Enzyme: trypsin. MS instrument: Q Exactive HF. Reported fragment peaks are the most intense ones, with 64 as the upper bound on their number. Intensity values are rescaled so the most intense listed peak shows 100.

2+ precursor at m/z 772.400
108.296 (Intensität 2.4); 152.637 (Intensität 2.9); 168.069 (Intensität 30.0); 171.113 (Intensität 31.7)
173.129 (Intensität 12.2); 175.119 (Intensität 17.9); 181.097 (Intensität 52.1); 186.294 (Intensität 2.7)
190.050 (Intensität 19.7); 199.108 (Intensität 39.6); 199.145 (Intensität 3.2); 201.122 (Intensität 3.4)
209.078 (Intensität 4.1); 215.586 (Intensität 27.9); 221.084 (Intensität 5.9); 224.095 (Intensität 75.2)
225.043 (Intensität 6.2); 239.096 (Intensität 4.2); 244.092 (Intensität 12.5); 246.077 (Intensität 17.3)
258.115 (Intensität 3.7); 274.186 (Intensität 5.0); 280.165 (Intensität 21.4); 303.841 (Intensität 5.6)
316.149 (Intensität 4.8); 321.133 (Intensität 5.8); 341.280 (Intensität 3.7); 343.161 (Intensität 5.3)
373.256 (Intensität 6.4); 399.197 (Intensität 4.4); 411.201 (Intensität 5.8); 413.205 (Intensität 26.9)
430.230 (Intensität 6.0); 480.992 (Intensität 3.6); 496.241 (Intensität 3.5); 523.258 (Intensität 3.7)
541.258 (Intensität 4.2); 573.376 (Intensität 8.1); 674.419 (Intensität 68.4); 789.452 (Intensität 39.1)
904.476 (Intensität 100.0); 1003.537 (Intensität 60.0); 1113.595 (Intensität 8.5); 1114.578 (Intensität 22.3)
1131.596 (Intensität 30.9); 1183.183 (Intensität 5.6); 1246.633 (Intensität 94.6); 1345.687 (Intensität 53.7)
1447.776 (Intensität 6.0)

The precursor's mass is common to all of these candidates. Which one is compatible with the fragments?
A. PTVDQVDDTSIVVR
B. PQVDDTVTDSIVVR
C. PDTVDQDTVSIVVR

A

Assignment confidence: near certain
Peak labels:
mz,ion
171.113,a2
173.129,int. TV-CO
175.119,y1
181.097,b2-H2O
199.108,b2
199.145,int. VV
201.122,int. TV
244.092,int. DQ
274.186,y2
280.165,b3-H2O
316.149,int. TVD
343.161,int. VDQ
373.256,y3
413.205,b4
523.258,b5-H2O
541.258,b5
573.376,y5
674.419,y6
789.452,y7
904.476,y8
1003.537,y9
1113.595,y10-H2O
1114.578,y10-NH3
1131.596,y10
1246.633,y11
1345.687,y12